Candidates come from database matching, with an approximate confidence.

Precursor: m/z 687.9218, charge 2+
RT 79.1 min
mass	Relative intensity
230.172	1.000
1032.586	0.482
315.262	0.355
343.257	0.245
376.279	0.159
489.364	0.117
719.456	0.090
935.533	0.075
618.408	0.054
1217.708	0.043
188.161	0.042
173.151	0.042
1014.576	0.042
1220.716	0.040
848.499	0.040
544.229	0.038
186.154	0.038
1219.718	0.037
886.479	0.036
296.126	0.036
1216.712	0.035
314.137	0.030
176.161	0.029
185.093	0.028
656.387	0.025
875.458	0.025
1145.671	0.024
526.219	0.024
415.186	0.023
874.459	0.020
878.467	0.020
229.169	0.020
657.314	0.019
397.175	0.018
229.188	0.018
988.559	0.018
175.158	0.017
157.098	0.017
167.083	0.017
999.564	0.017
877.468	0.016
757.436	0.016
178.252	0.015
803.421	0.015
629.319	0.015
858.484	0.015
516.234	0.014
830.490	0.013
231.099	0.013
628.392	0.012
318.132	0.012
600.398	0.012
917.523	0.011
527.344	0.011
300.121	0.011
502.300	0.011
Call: (tmt)-IPSETELK(tmt)
Certainty: almost certain
Close rivals: none
Modifications: a TMT 6/10/11-plex tag on the N-terminus and a TMT 6/10/11-plex tag on K8 | Elemental formula: C56[13C]8H109N11[15N]2O19 | Calculated monoisotopic mass: 1373.8172 Da | Cleavages seen: 7 of 7 | Neutral mass: 1373.829 Da
Ion assignments: {"230.172": "tag ion", "1032.586": "y7", "315.262": "a1", "343.257": "b1", "376.279": "y1", "489.364": "y2", "719.456": "y4", "935.533": "y6", "618.408": "y3", "1014.576": "y7-H2O", "848.499": "y5", "544.229": "int PSETE", "886.479": "b6", "296.126": "int PSE-H2O", "314.137": "int PSE", "185.093": "int PS", "656.387": "b4", "415.186": "int PSET", "657.314": "int PSETEL", "157.098": "int PS-CO", "167.083": "int PS-H2O", "999.564": "b7", "757.436": "b5", "858.484": "a6", "830.490": "y5-H2O", "231.099": "int ET", "628.392": "a4", "318.132": "int SET", "600.398": "y3-H2O", "917.523": "y6-H2O", "527.344": "b3", "300.121": "int SET-H2O"}

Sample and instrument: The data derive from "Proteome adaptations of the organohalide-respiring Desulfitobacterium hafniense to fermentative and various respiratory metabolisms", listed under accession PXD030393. organism=Desulfitobacterium hafniense DCB-2. Sample conditions: strain: DCB-2; material: cells; extract: OFF-Gel peptide fraction; fraction: 02. Digestion enzyme: trypsin. Instrument: Orbitrap Fusion Lumos (fragmentation by HCD).